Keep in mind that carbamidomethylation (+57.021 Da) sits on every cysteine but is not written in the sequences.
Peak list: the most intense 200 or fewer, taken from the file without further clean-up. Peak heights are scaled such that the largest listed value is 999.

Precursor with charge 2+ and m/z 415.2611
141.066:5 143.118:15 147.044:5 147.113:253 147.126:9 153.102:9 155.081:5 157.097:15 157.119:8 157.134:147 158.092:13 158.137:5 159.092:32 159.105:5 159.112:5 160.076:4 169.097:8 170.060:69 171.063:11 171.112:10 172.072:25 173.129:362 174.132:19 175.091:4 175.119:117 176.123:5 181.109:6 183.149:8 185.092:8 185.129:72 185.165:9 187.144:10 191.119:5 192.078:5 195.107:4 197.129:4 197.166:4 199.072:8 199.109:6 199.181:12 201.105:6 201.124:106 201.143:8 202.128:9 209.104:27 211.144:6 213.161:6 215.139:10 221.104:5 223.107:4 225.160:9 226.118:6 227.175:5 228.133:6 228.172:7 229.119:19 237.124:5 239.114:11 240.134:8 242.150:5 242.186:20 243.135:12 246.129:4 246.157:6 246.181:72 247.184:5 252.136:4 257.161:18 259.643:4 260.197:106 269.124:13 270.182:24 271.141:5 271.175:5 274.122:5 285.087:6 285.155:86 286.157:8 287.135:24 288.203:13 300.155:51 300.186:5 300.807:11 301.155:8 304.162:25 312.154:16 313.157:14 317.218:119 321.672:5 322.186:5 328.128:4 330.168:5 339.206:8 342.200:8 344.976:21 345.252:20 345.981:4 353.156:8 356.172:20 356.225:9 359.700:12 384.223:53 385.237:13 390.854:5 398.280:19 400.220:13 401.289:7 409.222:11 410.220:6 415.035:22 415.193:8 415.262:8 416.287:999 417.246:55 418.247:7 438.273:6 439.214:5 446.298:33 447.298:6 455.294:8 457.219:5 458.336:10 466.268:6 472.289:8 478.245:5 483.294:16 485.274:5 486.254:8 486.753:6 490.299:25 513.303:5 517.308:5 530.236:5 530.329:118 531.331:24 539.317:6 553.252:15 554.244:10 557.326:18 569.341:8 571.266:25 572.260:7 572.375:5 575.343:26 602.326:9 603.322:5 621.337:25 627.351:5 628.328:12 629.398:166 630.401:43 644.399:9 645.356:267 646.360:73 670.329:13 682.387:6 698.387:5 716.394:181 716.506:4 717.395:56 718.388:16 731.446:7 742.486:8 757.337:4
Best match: SLGNIVVK
Confidence in the match: 85%
Lower-ranked matches: ISVIIER - 5%
Chemical formula: C37H68N10O11
Bond coverage: 7 of 7
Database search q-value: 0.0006
Source protein: Acyl-CoA synthetase short-chain family member 3, mitochondrial (Acss3, A0A0G2K047)
Protein positions: 494-501
Assignments, assuming the first: 147.113 = y1, 246.181 = y2, 345.252 = y3, 458.336 = y4, 572.375 = y5, 629.398 = y6, 742.486 = y7, 201.124 = b2, 485.274 = b5, 228.172 = y2-H2O, 240.134 = b3-H2O, 173.129 = a2, 415.262 = p^2, 285.155 = int LGN, 384.223 = int GNIV, 174.132 = a2 M+1, 202.128 = b2 M+1, 247.184 = y2 M+1, 286.157 = int LGN M+1, 630.401 = y6 M+1
Apparently also in the isolation window: FAHTNVESLVK (3+), giving 356.172 = b3, 446.298 = y4, 457.219 = b4, 571.266 = b5, 575.343 = y5, 670.329 = b6

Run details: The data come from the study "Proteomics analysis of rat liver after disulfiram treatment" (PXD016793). Organism(s): Rattus norvegicus. Sample conditions: strain: Sprague-Dawley; material: liver; treatment: none (standard diet alone); dose: 0 mg/kg body weight; medium: standard diet; time: 12 weeks. Proteins were proteolysed with trypsin. Instrument: Q Exactive, HCD.